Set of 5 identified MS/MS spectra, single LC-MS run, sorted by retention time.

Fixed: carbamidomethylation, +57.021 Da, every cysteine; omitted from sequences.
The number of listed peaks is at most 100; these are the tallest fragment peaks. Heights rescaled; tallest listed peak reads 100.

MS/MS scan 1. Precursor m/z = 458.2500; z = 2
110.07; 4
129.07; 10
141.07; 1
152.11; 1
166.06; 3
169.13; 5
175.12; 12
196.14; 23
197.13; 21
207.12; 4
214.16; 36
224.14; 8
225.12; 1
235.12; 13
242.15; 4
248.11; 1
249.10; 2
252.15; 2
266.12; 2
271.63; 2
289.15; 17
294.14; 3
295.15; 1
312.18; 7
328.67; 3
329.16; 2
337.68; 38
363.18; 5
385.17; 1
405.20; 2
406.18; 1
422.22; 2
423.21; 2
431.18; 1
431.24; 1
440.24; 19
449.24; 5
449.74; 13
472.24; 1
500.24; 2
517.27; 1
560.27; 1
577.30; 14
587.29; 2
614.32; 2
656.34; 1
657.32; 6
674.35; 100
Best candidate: QIPHQHR (firm)
Protein: Hepatocyte growth factor-like protein (MST1, P26927) | Measured neutral mass: 914.485 Da
Ion assignments: y1 (175.12) | y2 (312.18) | y3 (440.24) | y4 (577.30) | y4²⁺ (289.15) | y5 (674.35) | y5²⁺ (337.68) | b2 (242.15) | y2-NH3 (295.15) | y3-H2O (422.22) | y3-NH3 (423.21) | y4-NH3 (560.27) | y5-NH3 (657.32) | y5-NH3²⁺ (329.16) | b2-H2O (224.14) | b2-NH3 (225.12) | a2 (214.16) | precursor-H2O²⁺ (449.24) | precursor-NH3²⁺ (449.74) | PH-CO internal (207.12) | PH internal (235.12) | HQ internal (266.12) | PHQ internal (363.18) | PHQH internal (500.24) | Imm-H (110.07)

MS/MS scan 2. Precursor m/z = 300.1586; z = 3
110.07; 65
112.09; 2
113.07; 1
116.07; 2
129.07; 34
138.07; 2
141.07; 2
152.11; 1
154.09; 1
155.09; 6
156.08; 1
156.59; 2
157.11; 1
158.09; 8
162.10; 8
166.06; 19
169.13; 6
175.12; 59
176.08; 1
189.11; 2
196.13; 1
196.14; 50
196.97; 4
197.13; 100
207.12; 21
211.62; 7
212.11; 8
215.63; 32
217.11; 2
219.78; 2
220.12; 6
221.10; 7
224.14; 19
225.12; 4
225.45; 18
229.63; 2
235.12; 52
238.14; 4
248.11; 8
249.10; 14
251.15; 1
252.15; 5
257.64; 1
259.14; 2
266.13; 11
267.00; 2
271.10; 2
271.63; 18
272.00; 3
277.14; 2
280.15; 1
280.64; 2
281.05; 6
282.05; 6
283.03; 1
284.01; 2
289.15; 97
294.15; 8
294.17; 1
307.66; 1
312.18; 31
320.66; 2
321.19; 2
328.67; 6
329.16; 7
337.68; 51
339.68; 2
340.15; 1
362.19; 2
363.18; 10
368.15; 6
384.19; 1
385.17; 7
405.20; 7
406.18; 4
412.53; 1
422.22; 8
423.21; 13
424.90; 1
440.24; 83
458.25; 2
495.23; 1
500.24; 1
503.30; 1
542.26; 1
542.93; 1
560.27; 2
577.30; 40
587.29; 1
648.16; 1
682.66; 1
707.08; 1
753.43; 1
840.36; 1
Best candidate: (pyro)-QIPHQHR (good)
Protein: Hepatocyte growth factor-like protein (MST1, P26927) | Measured neutral mass: 897.454 Da
Ion assignments: y1 (175.12) | y2 (312.18) | y2²⁺ (156.59) | y3 (440.24) | y4 (577.30) | y4²⁺ (289.15) | y5²⁺ (337.68) | y5³⁺ (225.45) | b2 (225.12) | y1-H2O (157.11) | y1-NH3 (158.09) | y3-H2O (422.22) | y3-NH3 (423.21) | y3-NH3²⁺ (212.11) | y4-NH3 (560.27) | y4-NH3²⁺ (280.64) | y5-NH3²⁺ (329.16) | a2 (197.13) | PH-CO internal (207.12) | PH internal (235.12) | HQ internal (266.13) | PHQ internal (363.18) | Imm-H (110.07) | Imm-R-NH3 (112.09)

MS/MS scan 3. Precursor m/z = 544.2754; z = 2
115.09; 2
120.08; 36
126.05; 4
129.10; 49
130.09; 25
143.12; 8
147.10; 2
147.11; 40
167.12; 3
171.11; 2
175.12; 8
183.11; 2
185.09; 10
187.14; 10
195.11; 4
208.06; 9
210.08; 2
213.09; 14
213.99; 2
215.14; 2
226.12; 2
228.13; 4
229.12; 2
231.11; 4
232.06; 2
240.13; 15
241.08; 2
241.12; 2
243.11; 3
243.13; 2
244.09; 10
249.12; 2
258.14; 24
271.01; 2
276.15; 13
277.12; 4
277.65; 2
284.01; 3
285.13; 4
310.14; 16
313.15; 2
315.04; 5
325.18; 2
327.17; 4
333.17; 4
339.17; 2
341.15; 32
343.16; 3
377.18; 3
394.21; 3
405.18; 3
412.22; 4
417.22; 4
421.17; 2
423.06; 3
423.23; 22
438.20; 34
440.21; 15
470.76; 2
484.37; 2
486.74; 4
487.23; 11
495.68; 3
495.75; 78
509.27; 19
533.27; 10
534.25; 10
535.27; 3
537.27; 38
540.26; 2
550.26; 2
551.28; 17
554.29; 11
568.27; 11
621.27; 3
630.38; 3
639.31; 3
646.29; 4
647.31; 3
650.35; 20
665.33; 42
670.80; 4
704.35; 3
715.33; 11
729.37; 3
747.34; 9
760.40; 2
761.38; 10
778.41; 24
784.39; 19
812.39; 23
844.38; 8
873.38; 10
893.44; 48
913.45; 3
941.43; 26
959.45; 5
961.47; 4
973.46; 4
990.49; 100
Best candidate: PPDQVQFEK (firm)
Protein: Hepatocyte growth factor-like protein (MST1, P26927) | Measured neutral mass: 1086.536 Da
Ion assignments: y1 (147.11) | y2 (276.15) | y3 (423.23) | y4 (551.28) | y5 (650.35) | y6 (778.41) | y7 (893.44) | y8 (990.49) | y8²⁺ (495.75) | b2 (195.11) | b3 (310.14) | b4 (438.20) | b5 (537.27) | b6 (665.33) | b7 (812.39) | b8 (941.43) | y1-H2O (129.10) | y1-NH3 (130.09) | y2-H2O (258.14) | y4-H2O (533.27) | y4-NH3 (534.25) | y6-H2O (760.40) | y6-NH3 (761.38) | y8-NH3 (973.46) | y8-H2O²⁺ (486.74) | y8-NH3²⁺ (487.23) | b4-NH3 (421.17) | b6-H2O (647.31) | a2 (167.12) | a5 (509.27) | a7 (784.39) | a8 (913.45) | precursor-H2O²⁺ (535.27) | PD-CO internal (185.09) | PD internal (213.09) | QV internal (228.13) | DQ internal (244.09) | FE-CO internal (249.12) | FE internal (277.12) | PDQ internal (341.15) | DQV internal (343.16) | QFE internal (405.18) | PDQV internal (440.21) | Imm-F (120.08)

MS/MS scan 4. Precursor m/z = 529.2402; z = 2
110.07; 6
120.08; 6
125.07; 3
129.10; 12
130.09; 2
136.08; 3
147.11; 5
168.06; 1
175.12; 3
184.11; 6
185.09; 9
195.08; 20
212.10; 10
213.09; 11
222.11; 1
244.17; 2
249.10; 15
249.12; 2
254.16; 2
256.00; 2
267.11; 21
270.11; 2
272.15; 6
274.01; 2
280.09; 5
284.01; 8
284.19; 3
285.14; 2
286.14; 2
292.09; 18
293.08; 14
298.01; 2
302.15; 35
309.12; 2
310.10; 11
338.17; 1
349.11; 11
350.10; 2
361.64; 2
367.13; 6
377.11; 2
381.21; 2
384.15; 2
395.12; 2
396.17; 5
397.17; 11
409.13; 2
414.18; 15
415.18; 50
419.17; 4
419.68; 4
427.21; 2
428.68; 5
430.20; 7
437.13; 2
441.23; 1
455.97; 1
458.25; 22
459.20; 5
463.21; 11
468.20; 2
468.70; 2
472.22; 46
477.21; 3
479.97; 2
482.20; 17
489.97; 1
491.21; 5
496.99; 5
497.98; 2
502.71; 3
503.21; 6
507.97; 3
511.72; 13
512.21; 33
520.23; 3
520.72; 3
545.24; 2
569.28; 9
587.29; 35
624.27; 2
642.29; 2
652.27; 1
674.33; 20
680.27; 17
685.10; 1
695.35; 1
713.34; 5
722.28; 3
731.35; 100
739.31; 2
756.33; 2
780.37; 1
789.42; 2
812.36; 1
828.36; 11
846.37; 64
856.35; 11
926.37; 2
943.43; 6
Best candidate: NPDGSERPW (firm)
Measured neutral mass: 1056.466 Da
Ion assignments: y2 (302.15) | y3 (458.25) | y4 (587.29) | y5 (674.33) | y6 (731.35) | y7 (846.37) | y8 (943.43) | y8²⁺ (472.22) | b2 (212.10) | b4 (384.15) | b7 (756.33) | y3-NH3 (441.23) | y6-H2O (713.34) | y7-H2O (828.36) | y7-NH3²⁺ (415.18) | y8-H2O²⁺ (463.21) | b2-NH3 (195.08) | b3-H2O (309.12) | b3-NH3 (310.10) | b4-NH3 (367.13) | b7-NH3 (739.31) | a2 (184.11) | precursor-H2O²⁺ (520.23) | precursor-NH3²⁺ (520.72) | PD-CO internal (185.09) | PD internal (213.09) | RP internal (254.16) | PDG internal (270.11) | GSER internal (430.20) | PDGSER internal (642.29)

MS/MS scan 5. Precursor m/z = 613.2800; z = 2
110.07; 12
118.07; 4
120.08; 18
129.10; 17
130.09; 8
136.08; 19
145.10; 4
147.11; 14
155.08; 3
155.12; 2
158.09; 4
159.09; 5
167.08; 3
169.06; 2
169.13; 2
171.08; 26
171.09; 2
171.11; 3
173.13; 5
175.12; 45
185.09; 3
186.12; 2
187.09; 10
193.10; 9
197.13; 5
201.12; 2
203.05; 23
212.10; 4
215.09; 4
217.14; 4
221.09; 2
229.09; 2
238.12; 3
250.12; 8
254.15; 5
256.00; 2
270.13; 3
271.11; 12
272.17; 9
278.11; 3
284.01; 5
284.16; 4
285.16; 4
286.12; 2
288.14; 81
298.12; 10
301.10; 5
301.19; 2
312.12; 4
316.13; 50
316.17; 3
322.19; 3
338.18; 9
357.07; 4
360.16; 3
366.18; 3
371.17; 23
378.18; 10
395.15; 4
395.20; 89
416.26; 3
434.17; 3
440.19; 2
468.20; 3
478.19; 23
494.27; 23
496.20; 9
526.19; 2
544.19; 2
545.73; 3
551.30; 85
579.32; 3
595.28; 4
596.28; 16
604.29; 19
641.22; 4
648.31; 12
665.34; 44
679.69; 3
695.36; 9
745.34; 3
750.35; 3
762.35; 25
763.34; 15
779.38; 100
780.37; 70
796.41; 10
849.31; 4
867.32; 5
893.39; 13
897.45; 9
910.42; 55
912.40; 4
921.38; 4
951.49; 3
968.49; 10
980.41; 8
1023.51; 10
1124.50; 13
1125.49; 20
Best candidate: (ac)-CIMNNGVGYR (firm)
Protein: Hepatocyte growth factor-like protein (MST1, P26927) | Measured neutral mass: 1224.545 Da
Ion assignments: y1 (175.12) | y2 (338.18) | y3 (395.20) | y4 (494.27) | y5 (551.30) | y6 (665.34) | y7 (779.38) | y8 (910.42) | y9 (1023.51) | b1 (203.05) | b2 (316.13) | y1-NH3 (158.09) | y3-NH3 (378.18) | y6-NH3 (648.31) | y7-NH3 (762.35) | y8-NH3 (893.39) | b2-H2O (298.12) | b4-NH3 (544.19) | a2 (288.14) | GY-CO internal (193.10) | GY internal (221.09) | NN internal (229.09) | NNG internal (286.12) | Imm-Y (136.08)

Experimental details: Taxon: Homo sapiens. Fragmentation | HCD.